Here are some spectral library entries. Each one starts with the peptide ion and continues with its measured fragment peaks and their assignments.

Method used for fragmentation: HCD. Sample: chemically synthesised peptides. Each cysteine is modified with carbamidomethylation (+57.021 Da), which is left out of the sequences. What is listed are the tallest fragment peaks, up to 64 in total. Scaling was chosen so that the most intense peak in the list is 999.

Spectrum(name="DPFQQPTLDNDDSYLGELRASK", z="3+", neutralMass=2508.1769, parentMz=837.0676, peak_mz=np.array([1238.642,1149.059,1123.598,1075.524,1067.009,1066.515,1058.002,1036.573,1015.539,1011.493,1002.982,1002.493,947.465,938.460,927.461,920.426,899.449,898.931,873.516,860.905,860.419,848.417,831.394,831.086,828.416,827.904,820.348,818.411,818.066,809.394,808.896,798.727,793.046,791.871,789.450,781.359,771.324,766.370,760.695,760.431,734.365,724.351,711.343,691.352,632.323,616.273,599.242,574.371,562.312,505.241,501.244,488.214,427.220,404.195,377.183,373.187,360.155,276.134,257.124,213.087,185.092,147.113,136.076,120.081]), h=np.array([19,77,23,87,102,27,20,17,32,179,261,91,999,66,20,17,40,34,51,19,19,32,157,32,29,28,30,52,31,63,49,55,18,51,34,22,21,39,20,113,40,29,23,20,18,263,38,34,38,59,17,193,17,29,34,24,109,52,27,68,50,18,41,107]), label=["y11","y20++","y10","y19++","y19-NH3++","y19-H2O++","","y9","","y18++","y18-NH3++","y18-H2O++","y17++","y17-H2O++","b8","","","y16++","y8","","","y15++","prec-NH3+++","","","","","","","","","y21+++","","y14++","","","","y20+++","","y7","y13++","","","","","b5","b5-NH3","y5","y10++","","int. PFQQ","b4","int. PTLD","int. FQQ","","int. PFQ","b3","int. FQ","int. QQ","b2","a2","y1","immonium Y","immonium F"])
ID confidence: 0.99

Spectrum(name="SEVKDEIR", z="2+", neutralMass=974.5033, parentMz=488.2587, peak_mz=np.array([875.517,861.453,844.441,807.406,790.441,775.363,774.443,759.439,756.441,750.289,733.402,732.398,719.424,675.358,660.368,643.344,632.354,631.350,626.327,543.289,532.272,479.745,479.259,478.758,461.249,438.262,436.236,435.740,422.230,417.249,416.260,414.197,413.224,409.220,382.198,380.222,330.687,322.173,316.149,303.178,288.204,285.134,272.169,242.150,228.171,225.122,217.082,208.095,201.123,201.098,199.181,189.087,175.119,173.129,173.092,171.076,157.096,147.113,131.118,130.086,129.102,120.080,110.071,101.071]), h=np.array([108,120,153,70,57,71,107,478,55,228,999,318,88,87,865,58,178,85,79,56,754,55,128,105,57,67,58,189,179,193,82,57,105,56,73,577,253,112,58,62,194,94,74,230,103,95,793,74,96,209,202,361,575,202,64,85,70,153,259,102,774,87,93,55]), label=["","","","","","","","y6","","","","","","","y5","y5-NH3","","","","","y4","prec-NH3++","prec-H2O++","","","","y7-NH3++","y7-H2O++","","y3","","","","","","y6++","y5++","y5-NH3++","b3","","y2","","","","int. VK","","b2","","","","","a2","y1","","","","","","","","","","",""])
ID confidence: 0.99

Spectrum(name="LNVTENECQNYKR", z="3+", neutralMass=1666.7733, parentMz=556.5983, peak_mz=np.array([1111.493,997.455,868.409,783.336,777.852,769.340,768.847,760.831,725.823,720.830,712.321,711.825,708.378,671.296,662.786,662.290,620.772,611.767,580.320,550.924,550.595,547.739,545.253,544.920,499.229,480.889,447.866,434.708,428.251,411.224,393.213,383.229,327.203,282.181,231.098,228.134,214.119,211.108,201.124,200.139,186.124,183.113,175.119]), h=np.array([15,12,23,42,430,100,17,13,17,999,46,35,12,974,33,23,394,63,14,166,48,14,53,46,22,18,11,27,13,51,20,36,74,33,10,453,11,69,11,45,23,54,23]), label=["y8","y7","y6","","y12++","y12-NH3++","y12-H2O++","","","y11++","y11-NH3++","y11-H2O++","y5","y10++","y10-NH3++","y10-H2O++","y9++","y9-H2O++","y4","prec-NH3+++","prec-H2O+++","y8-NH3++","","","y7++","y11+++","y10+++","y6++","b4","b4-NH3","","","b3","","int. TE","b2","int. NV","b2-NH3","int. VT","a2","int. NV-CO","int. VT-H2O","y1"])
ID confidence: 0.99

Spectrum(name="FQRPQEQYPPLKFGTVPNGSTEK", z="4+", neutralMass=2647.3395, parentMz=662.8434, peak_mz=np.array([1137.557,1136.573,1077.519,1049.518,990.478,989.490,970.513,961.427,914.446,886.456,873.460,840.490,821.424,786.929,786.418,777.922,760.377,758.395,737.901,732.351,722.345,714.353,678.291,657.345,644.340,635.300,607.284,560.291,521.255,504.246,495.218,474.194,458.227,457.728,446.199,445.690,436.291,432.231,402.212,366.680,361.677,360.101,342.091,308.196,267.109,261.125,240.135,233.127,226.118,212.102,211.143,201.123,183.149,169.097,165.102,148.060,147.113,136.076,133.042,130.086,129.103,120.081,110.071,101.071]), h=np.array([105,212,449,328,108,263,295,163,526,190,168,212,210,539,723,140,337,110,114,930,154,155,138,210,133,272,110,119,188,110,132,268,166,148,189,141,249,222,131,374,107,151,114,116,105,117,140,116,125,128,172,144,271,125,107,125,357,865,136,157,999,793,385,125]), label=["","y11","b8","a8","","y10","","","b7","a7","","","b13-H2O++","","y15++","y15-NH3++","","","y14++","y7","","y7-H2O","","b5","","y6","","","y5","","","","y9-NH3++","b7++","","","int. PPLK","b3","","y7++","","","","int. PPL","","int. YP","","int. YP-CO","int. PQ","int. PN","int. PL","int. TV","int. PL-CO","","","","y1","immonium Y","","y1-NH3","y1-H2O","immonium F","","immonium Q"])
ID confidence: 0.99